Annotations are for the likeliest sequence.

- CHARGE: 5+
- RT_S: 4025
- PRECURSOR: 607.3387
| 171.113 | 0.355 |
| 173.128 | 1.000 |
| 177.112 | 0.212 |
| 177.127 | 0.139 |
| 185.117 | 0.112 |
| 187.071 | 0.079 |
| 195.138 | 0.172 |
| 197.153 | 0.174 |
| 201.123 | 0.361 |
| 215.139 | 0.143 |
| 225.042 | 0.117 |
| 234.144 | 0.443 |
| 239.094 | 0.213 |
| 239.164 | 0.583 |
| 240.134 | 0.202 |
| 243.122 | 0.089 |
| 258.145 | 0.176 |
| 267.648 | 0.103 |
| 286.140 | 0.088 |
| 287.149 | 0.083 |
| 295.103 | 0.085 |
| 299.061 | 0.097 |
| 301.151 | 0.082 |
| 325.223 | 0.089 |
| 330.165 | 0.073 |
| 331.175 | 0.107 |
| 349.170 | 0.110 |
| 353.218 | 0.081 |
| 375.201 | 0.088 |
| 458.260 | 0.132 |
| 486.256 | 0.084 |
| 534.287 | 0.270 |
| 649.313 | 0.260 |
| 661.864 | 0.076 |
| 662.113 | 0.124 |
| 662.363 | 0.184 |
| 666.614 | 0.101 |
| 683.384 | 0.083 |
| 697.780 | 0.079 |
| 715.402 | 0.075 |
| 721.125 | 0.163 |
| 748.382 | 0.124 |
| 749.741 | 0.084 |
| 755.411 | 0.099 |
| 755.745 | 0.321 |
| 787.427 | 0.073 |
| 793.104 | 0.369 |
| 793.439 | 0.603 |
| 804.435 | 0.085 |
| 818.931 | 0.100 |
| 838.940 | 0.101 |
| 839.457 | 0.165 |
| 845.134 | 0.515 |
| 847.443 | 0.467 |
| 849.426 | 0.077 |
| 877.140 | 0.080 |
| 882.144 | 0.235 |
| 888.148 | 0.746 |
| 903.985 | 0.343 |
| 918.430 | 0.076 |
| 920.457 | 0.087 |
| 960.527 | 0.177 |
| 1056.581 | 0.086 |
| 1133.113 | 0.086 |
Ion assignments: y2 +SK at 234.14 | y3 +D at 349.17 | y5 +GK at 534.29 | y5²⁺ at 267.65 | y6 +D at 649.31 | y7 +V at 748.38 | y8 +T at 849.43 | y9 +A at 920.46 | y15²⁺ at 818.93 | y16²⁺ +G at 847.44 | y17²⁺ +I at 903.99 | y18²⁺ +L at 960.53 | y19³⁺ +K at 683.38 | y21³⁺ +SE at 755.41 | y22³⁺ +L at 793.10 | y24³⁺ +GV at 845.13 | y25³⁺ +E at 888.15 | b2 +GL at 171.11 | b3 +S at 258.15 | b3-H2O at 240.13 | b4-H2O at 353.22 | int LS-CO at 173.13 | int EG at 187.07 | int LS at 201.12 | int EGV at 286.14 | int DGK at 301.15 | int SLE at 330.17 | int LSEK at 458.26 | y22³⁺+i at 793.44
Interpretation: GLSLEGVLSEKLIGFNSRLVATVDGKDSK (0.99)
Molecular formula: C133H226N36O44
Calculated monoisotopic mass: 3031.6554 Da
Mass error: +0.6 ppm
Share of listed intensity explained: 61%
Bonds covered: 18 of 28
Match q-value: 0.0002
Neutral mass: 3031.657 Da

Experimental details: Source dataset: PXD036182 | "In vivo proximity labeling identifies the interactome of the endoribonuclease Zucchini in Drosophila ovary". The sample is from Drosophila melanogaster. Experimental condition: material: ovary; extract: streptavidin-enriched biotinylated peptides. Proteolysis was carried out with trypsin. Setup: Orbitrap Eclipse, HCD.